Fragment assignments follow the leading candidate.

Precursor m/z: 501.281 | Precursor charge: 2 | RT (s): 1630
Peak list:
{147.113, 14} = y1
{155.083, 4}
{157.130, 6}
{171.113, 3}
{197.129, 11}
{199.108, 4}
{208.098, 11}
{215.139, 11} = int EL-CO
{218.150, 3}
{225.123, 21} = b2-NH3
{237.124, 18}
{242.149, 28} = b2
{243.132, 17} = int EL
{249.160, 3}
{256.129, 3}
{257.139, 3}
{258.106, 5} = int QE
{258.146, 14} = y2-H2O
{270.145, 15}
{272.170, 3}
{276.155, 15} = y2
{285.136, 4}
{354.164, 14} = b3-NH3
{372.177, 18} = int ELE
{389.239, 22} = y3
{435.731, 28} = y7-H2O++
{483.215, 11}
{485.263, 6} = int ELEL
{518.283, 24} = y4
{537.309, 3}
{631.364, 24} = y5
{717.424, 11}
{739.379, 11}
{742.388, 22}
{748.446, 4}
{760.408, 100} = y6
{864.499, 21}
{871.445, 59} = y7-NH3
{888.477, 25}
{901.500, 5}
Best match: LQELELEK (confidence 99%)
Formula: C44H76N10O16
Monoisotopic mass: 1000.5441 Da
Bonds covered: 6 of 7
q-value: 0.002

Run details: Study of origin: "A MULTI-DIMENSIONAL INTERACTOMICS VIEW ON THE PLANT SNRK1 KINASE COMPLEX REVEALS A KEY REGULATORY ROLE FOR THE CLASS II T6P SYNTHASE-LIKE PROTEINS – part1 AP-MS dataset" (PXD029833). Species: Arabidopsis thaliana. Digestion: trypsin.